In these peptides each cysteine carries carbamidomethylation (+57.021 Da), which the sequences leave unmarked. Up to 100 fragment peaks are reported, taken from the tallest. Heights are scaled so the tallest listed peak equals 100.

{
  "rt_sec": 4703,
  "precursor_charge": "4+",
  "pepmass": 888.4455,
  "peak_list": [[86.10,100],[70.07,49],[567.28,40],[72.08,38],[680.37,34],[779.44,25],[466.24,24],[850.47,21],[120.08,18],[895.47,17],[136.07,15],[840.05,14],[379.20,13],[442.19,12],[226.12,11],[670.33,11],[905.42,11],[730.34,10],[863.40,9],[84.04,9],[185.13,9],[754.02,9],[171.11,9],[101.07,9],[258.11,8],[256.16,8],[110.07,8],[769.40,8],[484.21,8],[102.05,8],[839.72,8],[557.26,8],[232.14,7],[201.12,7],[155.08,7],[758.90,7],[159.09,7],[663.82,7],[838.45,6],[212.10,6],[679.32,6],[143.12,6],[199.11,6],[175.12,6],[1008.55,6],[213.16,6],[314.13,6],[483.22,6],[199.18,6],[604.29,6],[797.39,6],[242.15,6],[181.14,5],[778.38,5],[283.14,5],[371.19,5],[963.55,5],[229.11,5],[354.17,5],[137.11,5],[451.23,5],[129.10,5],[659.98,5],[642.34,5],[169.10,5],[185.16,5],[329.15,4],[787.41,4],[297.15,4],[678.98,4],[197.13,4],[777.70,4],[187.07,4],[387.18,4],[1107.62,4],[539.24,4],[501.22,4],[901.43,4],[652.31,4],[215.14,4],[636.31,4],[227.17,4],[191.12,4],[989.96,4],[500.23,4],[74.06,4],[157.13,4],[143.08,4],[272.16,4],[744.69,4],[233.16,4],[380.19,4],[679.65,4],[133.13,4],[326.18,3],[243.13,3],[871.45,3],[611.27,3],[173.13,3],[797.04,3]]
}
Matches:
1) PTDQPPAAHAKPDPGSGGQPAGPGAAGEALAVLTSFGR (0.99)
Elemental formula: C154H240N46O51
Theoretical neutral mass: 3549.7601 Da
Error: -2.0 ppm
Bonds covered: 21 of 37
Source protein: Extended synaptotagmin-1 (ESYT1, Q9BSJ8)
Neutral mass: 3549.753 Da
Identified fragments: 175.12 [y1], 232.14 [y2], 379.20 [y3], 466.24 [y4], 567.28 [y5], 680.37 [y6], 779.44 [y7], 850.47 [y8], 963.55 [y9], 758.90 [y16(2+)], 787.41 [y17(2+)], 871.45 [y19(2+)], 199.11 [b2], 314.13 [b3], 442.19 [b4], 539.24 [b5], 663.82 [b13(2+)], 905.42 [b19(2+)], 659.98 [b21(3+)], 730.34 [b24(3+)], 754.02 [b25(3+)], 777.70 [b26(3+)], 839.72 [b28(3+)], 863.40 [b29(3+)], 171.11 [a2], 143.08 [internal AA], 155.08 [internal PG], 157.13 [internal AL-CO], 169.10 [internal PA], 185.13 [internal AL], 185.16 [internal VL-CO], 187.07 [internal GE], 197.13 [internal LT-H2O], 212.10 [internal GPG], 213.16 [internal VL], 215.14 [internal LT], 226.12 [internal QP], 256.16 [internal ALA], 258.11 [internal AGE], 283.14 [internal GQP], 297.15 [internal QPA], 329.15 [internal AAGE], 354.17 [internal GQPA], 371.19 [internal GEAL], 380.19 [internal PAGPG], 451.23 [internal PAGPGA], 483.22 [internal PGAAGE], 484.21 [internal PGSGGQ], 70.07 [Imm-P], 72.08 [Imm-V], 74.06 [Imm-T], 84.04 [Imm-E-H2O], 86.10 [Imm-L/I], 101.07 [Imm-Q], 102.05 [Imm-E], 110.07 [Imm-H], 120.08 [Imm-F], 840.05 [b28(3+)+i]

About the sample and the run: The specimen is from Homo sapiens. Sample details: strain: U2OS; material: cells; method: SILAC labelling, Q Exactive. The method of fragmentation was HCD.